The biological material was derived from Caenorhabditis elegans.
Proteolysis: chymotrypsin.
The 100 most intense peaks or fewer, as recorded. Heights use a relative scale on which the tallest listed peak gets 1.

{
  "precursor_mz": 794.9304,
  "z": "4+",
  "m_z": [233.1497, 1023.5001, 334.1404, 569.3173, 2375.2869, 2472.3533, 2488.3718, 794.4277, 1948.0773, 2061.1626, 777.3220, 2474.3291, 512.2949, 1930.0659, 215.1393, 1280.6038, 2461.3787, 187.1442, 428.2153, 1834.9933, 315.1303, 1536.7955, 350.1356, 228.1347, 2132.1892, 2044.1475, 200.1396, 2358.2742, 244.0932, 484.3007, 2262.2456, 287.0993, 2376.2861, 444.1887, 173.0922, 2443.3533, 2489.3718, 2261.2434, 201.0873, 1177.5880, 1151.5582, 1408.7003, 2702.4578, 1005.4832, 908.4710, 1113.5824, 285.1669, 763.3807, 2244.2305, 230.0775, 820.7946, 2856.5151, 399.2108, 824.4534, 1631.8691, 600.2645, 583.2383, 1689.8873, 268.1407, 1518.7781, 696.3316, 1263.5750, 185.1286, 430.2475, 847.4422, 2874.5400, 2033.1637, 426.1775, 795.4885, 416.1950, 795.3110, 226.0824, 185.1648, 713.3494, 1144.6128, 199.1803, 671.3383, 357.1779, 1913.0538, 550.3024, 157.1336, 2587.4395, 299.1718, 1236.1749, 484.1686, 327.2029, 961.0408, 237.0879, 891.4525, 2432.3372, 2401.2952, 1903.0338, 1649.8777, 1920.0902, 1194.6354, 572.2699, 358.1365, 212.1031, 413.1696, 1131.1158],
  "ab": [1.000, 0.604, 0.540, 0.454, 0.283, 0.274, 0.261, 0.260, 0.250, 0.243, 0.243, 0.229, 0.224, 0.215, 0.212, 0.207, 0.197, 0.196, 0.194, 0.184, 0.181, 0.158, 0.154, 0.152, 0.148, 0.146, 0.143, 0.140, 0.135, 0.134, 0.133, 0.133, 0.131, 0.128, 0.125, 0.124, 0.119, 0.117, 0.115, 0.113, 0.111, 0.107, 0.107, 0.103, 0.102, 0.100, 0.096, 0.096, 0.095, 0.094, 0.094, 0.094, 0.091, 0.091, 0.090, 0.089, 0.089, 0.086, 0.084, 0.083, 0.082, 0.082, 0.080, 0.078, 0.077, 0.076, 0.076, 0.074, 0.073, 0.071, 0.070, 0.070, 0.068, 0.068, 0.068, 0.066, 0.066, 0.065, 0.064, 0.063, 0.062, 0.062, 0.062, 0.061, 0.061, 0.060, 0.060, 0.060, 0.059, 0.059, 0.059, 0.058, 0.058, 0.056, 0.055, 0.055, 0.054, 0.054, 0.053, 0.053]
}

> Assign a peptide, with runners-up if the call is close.
QRNIGPQNDQEKKIGKIIAENLVDNGATL
Posterior probability: 99%

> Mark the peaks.
157.1336 = internal-IA-CO | 173.0922 = internal-AT | 185.1286 = internal-IA | 200.1396 = internal-NI-CO | 201.0873 = internal-AE | 215.1393 = y2-H2O | 228.1347 = internal-NI | 230.0775 = internal-ND | 233.1497 = y2 | 244.0932 = internal-DQ | 268.1407 = b2-NH3 | 285.1669 = b2 | 287.0993 = internal-DNG | 315.1303 = internal-AEN | 327.2029 = internal-NLV | 357.1779 = internal-ENL | 358.1365 = internal-QND | 399.2108 = b3 | 428.2153 = internal-IAEN | 484.3007 = a4 | 512.2949 = b4 | 569.3173 = b5 | 572.2699 = y6-H2O | 671.3383 = y7-H2O | 891.4525 = b8-NH3 | 908.4710 = b8 | 1005.4832 = b9-H2O | 1023.5001 = b9 | 1131.1158 = b20++ | 1151.5582 = b10 | 1236.1749 = b22-NH3++ | 1263.5750 = b11-NH3 | 1280.6038 = b11 | 1408.7003 = b12 | 1518.7781 = b13-H2O | 1536.7955 = b13 | 1631.8691 = b14-H2O | 1649.8777 = b14 | 1834.9933 = b16 | 1920.0902 = a17 | 1930.0659 = b17-H2O | 1948.0773 = b17 | 2033.1637 = a18 | 2044.1475 = b18-NH3 | 2061.1626 = b18 | 2132.1892 = b19 | 2244.2305 = b20-NH3 | 2261.2434 = b20 | 2262.2456 = b20 isotope | 2358.2742 = b21-NH3 | 2375.2869 = b21 | 2376.2861 = b21 isotope | 2488.3718 = b22 | 2489.3718 = b22 isotope | 2587.4395 = b23 | 2702.4578 = b24 | 2856.5151 = b26-NH3 | 2874.5400 = y27-H2O

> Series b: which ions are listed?
b2, b3, b4, b5, b8, b9, b10, b11, b12, b13, b14, b16, b17, b18, b19, b20, b21, b22, b23 and b24.

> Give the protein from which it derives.
Acetyl-CoA hydrolase (acer-1, Q18599), residues 218 to 246.

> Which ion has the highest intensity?
m/z: 233.1497 | Ion: y2 | Description: the last 2 residues (TL), charge 1+

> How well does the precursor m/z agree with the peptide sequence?
The calculated m/z is 794.9310, so the error is -0.8 ppm.